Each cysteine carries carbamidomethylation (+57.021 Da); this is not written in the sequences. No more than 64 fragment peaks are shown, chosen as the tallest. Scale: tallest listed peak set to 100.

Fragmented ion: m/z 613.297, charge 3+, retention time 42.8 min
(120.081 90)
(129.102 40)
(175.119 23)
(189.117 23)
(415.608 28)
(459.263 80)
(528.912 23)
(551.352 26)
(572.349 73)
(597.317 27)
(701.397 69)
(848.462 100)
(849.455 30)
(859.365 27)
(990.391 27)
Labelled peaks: 120.081 [Imm-F] | 175.119 [y(1)+] | 459.263 [y(4)+] | 572.349 [y(5)+] | 701.397 [y(6)+] | 848.462 [y(7)+] | 859.365 [b(8)+]
Candidate peptides:
- LKDSDGNEMFEIGNLR (prob. 0.90)
Theoretical neutral mass: 1836.8676 Da
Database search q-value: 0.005
Protein match: Putative RNA polymerase II transcriptional coactivator (T13F2.2, Q94045)
Protein positions: 54-69
Measured neutral mass: 1836.869 Da

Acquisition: Sample source (organism): Caenorhabditis elegans. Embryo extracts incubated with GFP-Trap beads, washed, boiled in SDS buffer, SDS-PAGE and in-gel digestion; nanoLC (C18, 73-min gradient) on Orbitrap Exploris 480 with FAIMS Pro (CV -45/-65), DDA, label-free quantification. Experimental condition: material: embryos; treatment: heat stress (26 °C); extract: GFP-Trap immunoprecipitation. Proteins were digested with trypsin. Fragmentation was carried out by HCD, with Orbitrap Exploris 480 as the instrument.